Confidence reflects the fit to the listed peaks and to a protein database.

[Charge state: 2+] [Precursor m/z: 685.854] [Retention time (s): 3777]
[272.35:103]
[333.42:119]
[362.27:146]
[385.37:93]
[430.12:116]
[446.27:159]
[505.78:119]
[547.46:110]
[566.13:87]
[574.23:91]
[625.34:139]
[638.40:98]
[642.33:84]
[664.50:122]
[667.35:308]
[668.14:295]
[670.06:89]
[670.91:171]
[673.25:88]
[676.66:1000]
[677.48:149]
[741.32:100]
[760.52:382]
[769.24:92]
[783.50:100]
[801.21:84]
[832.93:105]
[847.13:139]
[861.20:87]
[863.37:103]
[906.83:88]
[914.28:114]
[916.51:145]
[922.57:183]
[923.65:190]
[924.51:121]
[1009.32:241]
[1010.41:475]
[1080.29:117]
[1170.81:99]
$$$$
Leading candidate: VGGFSYADVLGSAK
Reliability: 80%
Observed mass: 1369.693 Da
Annotated peaks: [(362.27, "y4"), (574.23, "y6"), (760.52, "y8"), (923.65, "y9"), (1010.41, "y10"), (505.78, "y10^2"), (430.12, "b5-H2O"), (664.50, "b7-H2O"), (676.66, "prec-H2O^2"), (924.51, "y9 iso1")]

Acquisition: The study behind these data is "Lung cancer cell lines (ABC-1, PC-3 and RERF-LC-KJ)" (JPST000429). The sample analysed here came from Homo sapiens. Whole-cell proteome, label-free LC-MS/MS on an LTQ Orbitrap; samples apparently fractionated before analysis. Conditions of this sample: strain: RERF-LC-KJ; material: cells; health: lung adenocarcinoma. Cleavage enzyme: trypsin. Instrument: LTQ Orbitrap, CID. MS2 resolution: low (0.5 m/z tolerance).